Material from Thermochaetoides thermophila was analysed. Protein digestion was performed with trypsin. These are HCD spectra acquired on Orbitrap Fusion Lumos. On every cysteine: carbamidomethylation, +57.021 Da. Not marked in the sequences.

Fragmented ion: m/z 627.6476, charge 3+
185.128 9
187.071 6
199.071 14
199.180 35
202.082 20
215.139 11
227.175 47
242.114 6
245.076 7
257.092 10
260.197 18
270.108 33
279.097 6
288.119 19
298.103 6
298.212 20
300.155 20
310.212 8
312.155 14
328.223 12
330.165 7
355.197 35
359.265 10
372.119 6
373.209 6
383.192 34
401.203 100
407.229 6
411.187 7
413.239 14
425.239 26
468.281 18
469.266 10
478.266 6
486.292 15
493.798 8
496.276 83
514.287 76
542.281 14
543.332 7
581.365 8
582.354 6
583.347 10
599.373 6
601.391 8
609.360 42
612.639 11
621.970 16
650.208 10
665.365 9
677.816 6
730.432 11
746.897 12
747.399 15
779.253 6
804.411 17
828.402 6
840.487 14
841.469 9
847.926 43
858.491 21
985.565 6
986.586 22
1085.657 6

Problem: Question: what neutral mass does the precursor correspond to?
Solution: 1879.921 Da, obtained as 3 × (m/z − 1.00728).

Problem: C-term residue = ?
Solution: The residue is lysine (K).

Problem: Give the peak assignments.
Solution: 260.197 -> y2, 359.265 -> y3, 601.391 -> y5, 730.432 -> y6, 858.491 -> y7, 986.586 -> y8, 493.798 -> y8++, 1085.657 -> y9, 543.332 -> y9++, 665.365 -> y11++, 746.897 -> y12++, 804.411 -> y13++, 847.926 -> y14++, 840.487 -> y7-H2O, 841.469 -> y7-NH3, 621.970 -> precursor-NH3+++, 747.399 -> y12++ 13C

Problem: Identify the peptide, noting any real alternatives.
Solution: WSDYDEVKQELEVLK
Confidence in the match: 99%

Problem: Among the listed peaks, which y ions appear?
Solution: y2, y3, y5, y6, y7, y8, y9, y11, y12, y13 and y14.

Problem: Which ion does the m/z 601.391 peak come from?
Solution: m/z 601.391 represents y5, namely the last 5 residues (LEVLK), charge 1+.

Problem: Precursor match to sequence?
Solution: Expected m/z 627.6474; deviation +0.3 ppm.

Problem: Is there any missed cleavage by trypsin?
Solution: 1 left uncut: after K8.